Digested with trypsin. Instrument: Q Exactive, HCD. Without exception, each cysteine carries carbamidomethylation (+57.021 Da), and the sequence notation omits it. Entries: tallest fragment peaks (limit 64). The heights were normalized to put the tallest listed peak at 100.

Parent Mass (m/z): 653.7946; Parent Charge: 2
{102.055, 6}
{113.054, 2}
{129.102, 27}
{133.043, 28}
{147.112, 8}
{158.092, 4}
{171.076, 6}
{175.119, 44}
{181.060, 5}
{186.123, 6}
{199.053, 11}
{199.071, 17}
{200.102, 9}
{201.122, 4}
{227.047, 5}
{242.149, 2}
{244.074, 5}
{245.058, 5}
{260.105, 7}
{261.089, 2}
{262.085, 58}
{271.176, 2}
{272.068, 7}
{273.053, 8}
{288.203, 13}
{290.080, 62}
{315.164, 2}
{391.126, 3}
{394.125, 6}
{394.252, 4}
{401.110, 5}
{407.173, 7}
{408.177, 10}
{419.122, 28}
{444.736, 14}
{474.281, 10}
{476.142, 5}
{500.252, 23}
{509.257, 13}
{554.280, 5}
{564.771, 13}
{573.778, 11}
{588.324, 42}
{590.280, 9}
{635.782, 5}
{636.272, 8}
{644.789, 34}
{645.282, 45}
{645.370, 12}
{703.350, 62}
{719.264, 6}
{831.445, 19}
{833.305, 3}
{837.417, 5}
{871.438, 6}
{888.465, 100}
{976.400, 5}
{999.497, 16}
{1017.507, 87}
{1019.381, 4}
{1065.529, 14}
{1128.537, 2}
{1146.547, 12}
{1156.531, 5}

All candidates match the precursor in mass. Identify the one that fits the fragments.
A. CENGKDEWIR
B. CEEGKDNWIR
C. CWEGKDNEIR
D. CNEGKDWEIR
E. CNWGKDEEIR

B fits best.

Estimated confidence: confident, 99%
Matched peaks: y1 at 175.119, y2 at 288.203, y3 at 474.281, y4 at 588.324, y5 at 703.350, y6 at 831.445, y7 at 888.465, y7++ at 444.736, y8 at 1017.507, y8++ at 509.257, y9 at 1146.547, y9++ at 573.778, b2 at 290.080, b3 at 419.122, b4 at 476.142, b6 at 719.264, b7 at 833.305, b8 at 1019.381, y1-NH3 at 158.092, y2-NH3 at 271.176, y7-NH3 at 871.438, y8-H2O at 999.497, y8-H2O++ at 500.252, y9-H2O at 1128.537, y9-H2O++ at 564.771, b2-H2O at 272.068, b3-H2O at 401.110, a1 at 133.043, a2 at 262.085, a3 at 391.126, parent-H2O++ at 644.789, parent-NH3++ at 645.282, GK internal at 186.123, EGK internal at 315.164, immonium E at 102.055